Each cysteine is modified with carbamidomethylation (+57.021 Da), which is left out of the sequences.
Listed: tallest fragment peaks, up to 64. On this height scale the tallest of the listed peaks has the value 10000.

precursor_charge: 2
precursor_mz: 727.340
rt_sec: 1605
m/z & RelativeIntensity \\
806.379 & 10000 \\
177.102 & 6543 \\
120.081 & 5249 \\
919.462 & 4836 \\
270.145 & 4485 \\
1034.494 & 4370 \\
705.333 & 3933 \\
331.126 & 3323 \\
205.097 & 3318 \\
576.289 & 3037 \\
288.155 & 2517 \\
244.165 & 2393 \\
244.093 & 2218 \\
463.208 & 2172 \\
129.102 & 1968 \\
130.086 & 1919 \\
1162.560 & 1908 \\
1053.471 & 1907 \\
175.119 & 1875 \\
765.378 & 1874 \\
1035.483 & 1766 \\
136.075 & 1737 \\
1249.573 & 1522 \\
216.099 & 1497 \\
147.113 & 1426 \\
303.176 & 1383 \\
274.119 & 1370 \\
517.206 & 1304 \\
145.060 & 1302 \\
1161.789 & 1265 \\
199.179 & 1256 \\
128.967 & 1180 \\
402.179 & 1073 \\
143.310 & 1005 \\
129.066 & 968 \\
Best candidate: GFSGADITELCQR (confidence 0.90) / GFSGADLTEICQR (confidence 0.05)
These differ only by I and L, which have the same mass.
PTMs: only the fixed ones | Molecular formula: C60H96N18O22S | Calculated mass: 1452.6667 Da | Explained intensity: 70% | Protein match: Transitional endoplasmic reticulum ATPase (H312_01968, A0A059F104) | Location: 683-695 | Organism: Anncaliia algerae | Neutral mass: 1452.665 Da | Order not fixed by the main ion series: G1-F2, G4-A5
Identified fragments (best match):
mz,ion
806.379,y6
177.102,a2
120.081,immonium F
919.462,y7
1034.494,y8
705.333,y5
331.126,internal SGAD
205.097,b2
576.289,y4
244.093,internal GAD
463.208,y3
1162.560,y10
175.119,y1
1249.573,y11
216.099,internal SGA
303.176,y2
274.119,b3-H2O
517.206,b6-H2O
145.060,internal SG
402.179,b5-H2O
129.066,internal GA

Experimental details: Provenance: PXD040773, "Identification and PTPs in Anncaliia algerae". Source organism: Anncaliia algerae. The study sought new polar tube proteins of the microsporidian Anncaliia algerae. Polar tubes were purified from germinated spores, and their proteins were extracted in three ways (total extract, SDS extract, and sequential SDS then DTT extract) and identified by LC-MS/MS. Sample details: material: purified polar tubes from germinated spores; extract: total extract: 2.5% SDS with 100 mM DTT. Proteins were cut into peptides with trypsin. Acquisition: HCD on Q Exactive HF.